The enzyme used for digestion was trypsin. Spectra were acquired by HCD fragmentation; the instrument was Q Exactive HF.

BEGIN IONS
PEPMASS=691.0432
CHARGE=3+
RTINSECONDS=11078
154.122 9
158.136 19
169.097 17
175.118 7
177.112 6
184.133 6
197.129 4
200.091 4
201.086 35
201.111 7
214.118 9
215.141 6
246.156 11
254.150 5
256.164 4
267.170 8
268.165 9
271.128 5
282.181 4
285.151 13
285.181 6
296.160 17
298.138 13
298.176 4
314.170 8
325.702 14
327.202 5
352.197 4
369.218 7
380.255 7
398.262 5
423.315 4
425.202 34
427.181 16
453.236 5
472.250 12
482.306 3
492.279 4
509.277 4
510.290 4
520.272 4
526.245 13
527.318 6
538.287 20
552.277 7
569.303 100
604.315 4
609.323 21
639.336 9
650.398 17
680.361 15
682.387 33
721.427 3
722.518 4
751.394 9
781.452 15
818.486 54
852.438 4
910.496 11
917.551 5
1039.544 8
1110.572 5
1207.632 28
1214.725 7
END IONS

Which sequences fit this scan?
(-17.03)-QLAELAAALPAEEVLPPEAR
Assignment confidence: firm
Alternatives: none found

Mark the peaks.
169.10 [internal-PA], 175.12 [y1], 197.13 [a2], 201.09 [internal-AE], 214.12 [internal-AAA], 246.16 [y2], 256.16 [internal-LAA], 268.17 [a3], 282.18 [internal-ALP], 285.15 [y5^2], 296.16 [b3], 298.14 [internal-PAE], 314.17 [internal-LAE], 327.20 [internal-LAAA], 425.20 [b4], 427.18 [internal-PAEE], 472.25 [y4], 510.29 [a5], 520.27 [y9^2], 526.25 [internal-PAEEV], 538.29 [b5], 552.28 [y5-NH3], 569.30 [y5], 604.32 [y11^2], 609.32 [b6], 639.34 [internal-PAEEVL], 680.36 [b7], 682.39 [y6], 751.39 [b8], 781.45 [y7], 910.50 [y8], 1039.54 [y9], 1110.57 [y10], 1207.63 [y11]

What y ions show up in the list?
y1, y2, y4, y5, y6, y7, y8, y9, y10 and y11.

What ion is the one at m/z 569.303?
The ion y5 accounts for m/z 569.303: the last 5 residues (PPEAR), charge 1+.